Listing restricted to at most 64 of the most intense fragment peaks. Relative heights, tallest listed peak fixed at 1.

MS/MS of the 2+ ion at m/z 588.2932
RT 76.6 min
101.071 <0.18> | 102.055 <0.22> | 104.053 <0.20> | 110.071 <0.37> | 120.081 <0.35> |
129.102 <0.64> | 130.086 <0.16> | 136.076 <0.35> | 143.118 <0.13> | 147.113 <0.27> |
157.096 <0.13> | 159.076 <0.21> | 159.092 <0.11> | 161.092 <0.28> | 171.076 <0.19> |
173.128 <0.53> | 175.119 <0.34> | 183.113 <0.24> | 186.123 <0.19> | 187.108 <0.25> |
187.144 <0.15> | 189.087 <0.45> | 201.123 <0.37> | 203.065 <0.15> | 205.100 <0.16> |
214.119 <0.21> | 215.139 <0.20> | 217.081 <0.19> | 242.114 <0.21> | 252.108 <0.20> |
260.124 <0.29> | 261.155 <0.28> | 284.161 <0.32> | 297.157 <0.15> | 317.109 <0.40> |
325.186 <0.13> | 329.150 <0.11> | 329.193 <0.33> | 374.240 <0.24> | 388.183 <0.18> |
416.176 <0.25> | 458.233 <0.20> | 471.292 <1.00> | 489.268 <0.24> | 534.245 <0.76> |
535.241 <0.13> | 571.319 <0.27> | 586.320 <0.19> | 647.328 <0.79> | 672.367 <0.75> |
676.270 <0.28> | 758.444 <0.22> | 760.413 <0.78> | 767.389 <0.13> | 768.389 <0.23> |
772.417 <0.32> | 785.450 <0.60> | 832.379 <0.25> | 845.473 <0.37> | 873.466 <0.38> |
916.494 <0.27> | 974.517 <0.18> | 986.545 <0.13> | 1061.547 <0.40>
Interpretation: SDNVLLGMNGR
Confidence: very high, 99%
Modifications: none; Molecular formula: C47H82N16O17S; Theoretical neutral mass: 1174.5765 Da; Precursor mass error: -3.9 ppm; Bond coverage: 6 of 10; Source protein: non-specific serine/threonine protein kinase (DPMN_004239, A0A9D4MPZ4); Order not fixed by the main ion series: S1-D2, G7-G10
Labelled peaks:
175.119,y1+
534.245,y5+
647.328,y6+
760.413,y7+
203.065,b2+
317.109,b3+
416.176,b4+
388.183,a4+
104.053,immonium M
Likely also present: TGTMLTIEGPR, 2+, precursor 588.31. Ions: b2+ 159.076, b3+ 260.124, y3+ 329.193, y4+ 458.233, y5+ 571.319, y6+ 672.367, y7+ 785.450, y8+ 916.494

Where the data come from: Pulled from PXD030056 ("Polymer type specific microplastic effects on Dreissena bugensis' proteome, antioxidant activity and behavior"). Sample species: Dreissena rostriformis bugensis. Sample details: material: digestive gland. Digestion enzyme: trypsin. Acquired on Q Exactive HF-X.